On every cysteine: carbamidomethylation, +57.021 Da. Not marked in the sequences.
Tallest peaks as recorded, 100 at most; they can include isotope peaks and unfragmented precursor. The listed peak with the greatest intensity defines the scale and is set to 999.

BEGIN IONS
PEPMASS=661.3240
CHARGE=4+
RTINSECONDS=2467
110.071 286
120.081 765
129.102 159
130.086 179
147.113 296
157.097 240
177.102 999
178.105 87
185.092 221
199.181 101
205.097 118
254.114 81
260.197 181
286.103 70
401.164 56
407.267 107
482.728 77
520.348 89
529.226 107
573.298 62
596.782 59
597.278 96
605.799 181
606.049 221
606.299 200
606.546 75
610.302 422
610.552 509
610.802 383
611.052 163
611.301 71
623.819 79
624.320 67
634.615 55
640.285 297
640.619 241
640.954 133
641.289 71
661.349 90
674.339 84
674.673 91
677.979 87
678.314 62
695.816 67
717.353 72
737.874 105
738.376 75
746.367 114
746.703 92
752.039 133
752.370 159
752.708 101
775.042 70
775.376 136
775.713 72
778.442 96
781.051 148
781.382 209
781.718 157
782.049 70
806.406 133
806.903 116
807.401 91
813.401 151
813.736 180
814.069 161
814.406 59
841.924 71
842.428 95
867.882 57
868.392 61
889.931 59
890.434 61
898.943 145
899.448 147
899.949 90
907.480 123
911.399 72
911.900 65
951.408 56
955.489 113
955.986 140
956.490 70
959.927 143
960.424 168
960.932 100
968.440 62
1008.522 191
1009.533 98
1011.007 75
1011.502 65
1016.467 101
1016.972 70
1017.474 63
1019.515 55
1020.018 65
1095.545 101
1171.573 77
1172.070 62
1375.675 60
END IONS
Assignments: 147.113 (y1 +K), 260.197 (y2 +I), 407.267 (y3 +F), 520.348 (y4 +L), 778.442 (y6 +EE), 907.480 (y7 +E), 1008.522 (y8 +T), 573.298 (y9(2+) +H), 623.819 (y10(2+) +T), 1375.675 (y11 +E), 737.874 (y12(2+) +V), 806.406 (y13(2+) +H), 841.924 (y14(2+) +A), 898.943 (y15(2+) +N), 955.489 (y16(2+) +L), 1019.515 (y17(2+) +Q), 752.039 (y19(3+) +SE), 781.051 (y20(3+) +S), 813.401 (y21(3+) +P), 610.302 (y21(4+)), 205.097 (b2 +GF), 129.102 (y1-H2O), 130.086 (y1-NH3), 889.931 (y15-H2O(2+)), 1011.007 (y17-NH3(2+)), 177.102 (a2), 157.097 (int(PS-CO)), 185.092 (int(PS)), 401.164 (int(PSSE)), 529.226 (int(PSSEQ)), 110.071 (immonium H), 120.081 (immonium F), 178.105 (a2 M+1), 610.552 (y21(4+) M+1), 610.802 (y21(4+) M+2), 611.052 (y21(4+) M+3), 624.320 (y10(2+) M+1), 738.376 (y12(2+) M+1), 752.370 (y19(3+) M+1), 752.708 (y19(3+) M+2), 781.382 (y20(3+) M+1), 781.718 (y20(3+) M+2), 782.049 (y20(3+) M+3), 806.903 (y13(2+) M+1), 807.401 (y13(2+) M+2), 813.736 (y21(3+) M+1), 814.069 (y21(3+) M+2), 814.406 (y21(3+) M+3), 842.428 (y14(2+) M+1), 890.434 (y15-H2O(2+) M+1), 899.448 (y15(2+) M+1), 899.949 (y15(2+) M+2), 955.986 (y16(2+) M+1), 956.490 (y16(2+) M+2), 1009.533 (y8 M+1), 1011.502 (y17-NH3(2+) M+1), 1020.018 (y17(2+) M+1)
Leading candidate: GFPSSEQLNAHVETHTEEELFIK
Est. probability: 99%
Also possible: none
Theoretical neutral mass: 2641.2660 Da | Precursor mass error: +0.3 ppm | Intensity explained: 69% | Neutral mass: 2641.267 Da | Residues the ladder does not order: G1-F2, S5-E6

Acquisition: Sample conditions: run type: standard. Fragmented using HCD. No biological sample was used; the peptides were synthesised.